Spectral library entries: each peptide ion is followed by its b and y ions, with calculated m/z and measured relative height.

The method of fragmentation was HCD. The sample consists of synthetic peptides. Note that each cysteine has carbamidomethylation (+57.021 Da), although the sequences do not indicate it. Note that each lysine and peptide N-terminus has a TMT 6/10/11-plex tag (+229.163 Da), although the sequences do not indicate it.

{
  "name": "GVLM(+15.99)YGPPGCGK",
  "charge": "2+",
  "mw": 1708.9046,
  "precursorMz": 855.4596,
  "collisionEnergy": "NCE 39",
  "masses": [287.192,376.276,386.260,422.731,433.297,499.344,593.328,646.380,650.349,747.402,809.443,844.455,866.464,901.476,1064.540],
  "heights": [51,22,100,14,30,89,15,21,16,49,6,85,8,66,21],
  "annotation": ["b1","y1","b2","y6²⁺","y2","b3","y3","b4","y4","y5","b5","y6","b6","y7","y8"]
}

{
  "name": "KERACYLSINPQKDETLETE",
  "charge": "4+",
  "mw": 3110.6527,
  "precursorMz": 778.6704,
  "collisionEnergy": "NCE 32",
  "masses": [148.060,249.108,378.151,460.600,489.611,491.235,527.306,565.320,592.282,597.671,633.855,640.357,690.397,709.864,733.913,759.443,790.455,797.786,840.800,847.477,874.482,912.177,955.191,960.032,988.874,1193.610,1418.721],
  "heights": [31,59,6,3,10,2,7,59,2,4,3,4,7,12,37,31,31,23,33,100,44,28,50,2,4,5,2],
  "annotation": ["y1","y2","y3","b7³⁺","b8³⁺","y4","b9³⁺","b10³⁺","y5","b11³⁺","b6²⁺","b12³⁺","b7²⁺","y10²⁺","b8²⁺","b13³⁺","b9²⁺","b14³⁺","b15³⁺","b10²⁺","b16³⁺","b17³⁺","b18³⁺","b12²⁺","b19³⁺","y8","y10"]
}

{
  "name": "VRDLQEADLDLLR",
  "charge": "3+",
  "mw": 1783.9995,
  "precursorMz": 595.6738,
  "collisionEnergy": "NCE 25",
  "masses": [175.119,300.687,401.287,485.780,578.812,629.398,692.867,749.409,805.951,815.462],
  "heights": [22,22,44,11,56,22,100,22,22,11],
  "annotation": ["y1","b3²⁺","y3","b6²⁺","b8²⁺","y5","b10²⁺","b11²⁺","b12²⁺","y7"]
}

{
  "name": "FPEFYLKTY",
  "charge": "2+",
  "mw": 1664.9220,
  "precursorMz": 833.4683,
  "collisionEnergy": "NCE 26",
  "masses": [377.239,474.291,603.334,640.387,645.353,692.407,742.931,750.402,753.471,913.466,916.534,1026.550,1063.603,1192.645,1289.698],
  "heights": [87,2,12,10,11,32,27,6,9,6,9,6,12,3,100],
  "annotation": ["b1","b2","b3","y3","y8²⁺","b7²⁺","b8²⁺","b4","y4","b5","y5","b6","y6","y7","y8"]
}

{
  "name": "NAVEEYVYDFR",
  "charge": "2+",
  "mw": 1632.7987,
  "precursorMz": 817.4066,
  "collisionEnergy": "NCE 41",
  "masses": [175.119,322.187,344.213,415.250,437.214,514.319,600.278,643.361,699.346,772.404,862.409,935.467,991.452,1034.536,1120.495,1219.563,1290.600,1312.626],
  "heights": [28,100,24,26,2,17,2,19,1,31,4,11,3,2,2,1,1,1],
  "annotation": ["y1","y2","b1","b2","y3","b3","y4","b4","y5","b5","y6","b6","y7","b7","y8","y9","y10","b9"]
}

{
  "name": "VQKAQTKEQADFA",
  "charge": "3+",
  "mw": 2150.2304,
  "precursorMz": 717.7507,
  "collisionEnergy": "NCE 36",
  "masses": [237.123,329.239,407.781,443.300,457.297,507.329,557.853,736.482,801.003,814.555,847.978,865.032,885.592,912.007,958.064,1037.547,1138.594,1266.653,1337.690],
  "heights": [38,100,42,38,38,50,12,12,8,8,4,8,4,17,12,8,12,4,8],
  "annotation": ["y2","b1","b3²⁺","b4²⁺","b2","b5²⁺","b6²⁺","b7²⁺","b8²⁺","b3","y11²⁺","b9²⁺","b4","y12²⁺","b11²⁺","y7","y8","y9","y10"]
}

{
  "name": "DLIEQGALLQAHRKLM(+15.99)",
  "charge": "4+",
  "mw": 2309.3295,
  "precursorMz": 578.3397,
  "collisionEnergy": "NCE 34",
  "masses": [166.053,345.197,396.752,414.583,452.278,458.281,465.281,500.800,564.829,571.365,621.371,677.913,700.408,713.432,741.942,805.972,828.466,870.493,885.488,956.525],
  "heights": [6,39,5,4,4,100,8,13,39,94,51,39,50,21,37,11,10,7,11,7],
  "annotation": ["y1","b1","y4²⁺","y8³⁺","y9³⁺","b2","y5²⁺","y6²⁺","y7²⁺","b3","y8²⁺","y9²⁺","b4","y10²⁺","y11²⁺","y12²⁺","b5","y13²⁺","b6","b7"]
}